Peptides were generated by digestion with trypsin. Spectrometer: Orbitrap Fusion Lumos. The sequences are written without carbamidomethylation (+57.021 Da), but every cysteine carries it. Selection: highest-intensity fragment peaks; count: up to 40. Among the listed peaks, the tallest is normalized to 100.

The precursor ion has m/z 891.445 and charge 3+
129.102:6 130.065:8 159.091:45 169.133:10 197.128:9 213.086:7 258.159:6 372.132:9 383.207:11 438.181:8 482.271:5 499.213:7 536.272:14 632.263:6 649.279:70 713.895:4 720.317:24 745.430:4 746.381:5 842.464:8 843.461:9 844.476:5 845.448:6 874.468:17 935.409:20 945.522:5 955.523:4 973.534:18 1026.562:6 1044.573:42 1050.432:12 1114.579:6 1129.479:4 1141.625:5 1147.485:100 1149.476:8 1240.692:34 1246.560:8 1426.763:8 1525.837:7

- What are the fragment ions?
  y1-H2O+ (129.10); immonium W (159.09); internal PV-CO (169.13); internal PV (197.13); internal PD (213.09); internal PNC (372.13); internal PVW (383.21); y3+ (438.18); internal PDSQA (499.21); y5+ (649.28); b13++ (713.90); y6+ (720.32); b7+ (745.43); b8+ (874.47); y8+ (935.41); b9-H2O+ (955.52); b9+ (973.53); b10-H2O+ (1026.56); b10+ (1044.57); y9+ (1050.43); y10-H2O+ (1129.48); b11+ (1141.63); y10+ (1147.49); b12+ (1240.69); y11+ (1246.56); b13+ (1426.76); b14+ (1525.84)

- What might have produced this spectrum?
  KPFTTLGEVAPVWVPDSQAPNCMK - confident, 99%